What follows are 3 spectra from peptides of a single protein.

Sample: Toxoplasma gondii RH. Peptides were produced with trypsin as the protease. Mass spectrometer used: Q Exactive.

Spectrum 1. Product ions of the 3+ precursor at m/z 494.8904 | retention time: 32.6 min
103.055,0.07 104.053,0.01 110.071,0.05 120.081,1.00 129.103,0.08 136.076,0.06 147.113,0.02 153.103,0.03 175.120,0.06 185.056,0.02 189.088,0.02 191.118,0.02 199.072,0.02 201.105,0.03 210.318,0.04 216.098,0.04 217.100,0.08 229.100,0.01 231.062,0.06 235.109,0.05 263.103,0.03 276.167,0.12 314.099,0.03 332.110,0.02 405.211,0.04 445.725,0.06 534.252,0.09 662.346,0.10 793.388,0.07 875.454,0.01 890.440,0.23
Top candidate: FDDTNPMKEETR (99%)
Annotation:
104.053,imm M
120.081,imm F
175.120,y1
201.105,PM-CO internal
216.098,TN internal
229.100,PM internal
231.062,DD internal
235.109,a2
263.103,b2
276.167,y2
314.099,DDT-H2O internal
332.110,DDT internal
405.211,y3
445.725,y7++
534.252,y4
662.346,y5
793.388,y6
890.440,y7

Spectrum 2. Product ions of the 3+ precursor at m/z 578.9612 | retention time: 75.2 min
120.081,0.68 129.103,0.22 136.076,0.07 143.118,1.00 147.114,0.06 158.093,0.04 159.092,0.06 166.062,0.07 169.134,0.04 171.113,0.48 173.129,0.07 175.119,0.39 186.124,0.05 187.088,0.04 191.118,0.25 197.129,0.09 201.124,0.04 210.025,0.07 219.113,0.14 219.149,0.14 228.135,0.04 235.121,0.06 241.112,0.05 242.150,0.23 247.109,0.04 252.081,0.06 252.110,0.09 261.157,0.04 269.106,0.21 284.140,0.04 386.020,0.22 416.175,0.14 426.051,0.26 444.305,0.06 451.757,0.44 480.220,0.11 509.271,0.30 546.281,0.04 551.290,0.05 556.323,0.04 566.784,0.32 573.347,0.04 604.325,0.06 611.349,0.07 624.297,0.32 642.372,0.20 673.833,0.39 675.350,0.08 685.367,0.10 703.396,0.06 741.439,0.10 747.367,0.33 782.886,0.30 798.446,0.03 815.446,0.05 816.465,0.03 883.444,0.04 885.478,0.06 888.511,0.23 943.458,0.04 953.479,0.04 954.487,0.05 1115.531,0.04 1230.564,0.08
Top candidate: GLAFVDDDSLEEIRR (99%)
Annotation:
120.081,imm F
143.118,a2
158.093,y1-NH3
171.113,b2
173.129,SL-CO internal
175.119,y1
191.118,AF-CO internal
201.124,SL internal
219.113,AF internal
242.150,b3
444.305,y3
451.757,y7++
509.271,y8++
556.323,y4-NH3
566.784,y9++
573.347,y4
624.297,y10++
673.833,y11++
685.367,y5-NH3
747.367,y12++
782.886,y13++
798.446,y6-NH3
885.478,y7-NH3
1115.531,y9-NH3
1230.564,y10-NH3

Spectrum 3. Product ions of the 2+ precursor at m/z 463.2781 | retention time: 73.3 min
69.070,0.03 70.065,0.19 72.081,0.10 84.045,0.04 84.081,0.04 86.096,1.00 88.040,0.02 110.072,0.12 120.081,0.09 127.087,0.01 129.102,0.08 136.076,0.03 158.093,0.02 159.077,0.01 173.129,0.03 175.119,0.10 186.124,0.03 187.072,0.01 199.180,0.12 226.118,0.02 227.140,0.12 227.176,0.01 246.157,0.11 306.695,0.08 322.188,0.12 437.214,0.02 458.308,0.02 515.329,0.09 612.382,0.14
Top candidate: [Acetyl]-ALSPGAVLR (99%)
Annotation:
70.065,imm P
72.081,imm V
86.096,imm L/I
158.093,y1-NH3
175.119,y1
226.118,PGA internal
227.140,b2
306.695,y6++
458.308,y4
515.329,y5
612.382,y6

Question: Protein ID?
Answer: glutamine--tRNA ligase (BN1205_007070, B6KTZ0).

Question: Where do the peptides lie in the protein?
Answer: ALSPGAVLR (2-10), FDDTNPMKEETR (312-323), GLAFVDDDSLEEIRR (364-378).

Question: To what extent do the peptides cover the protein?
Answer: Out of 860 residues, 36; that is 4%.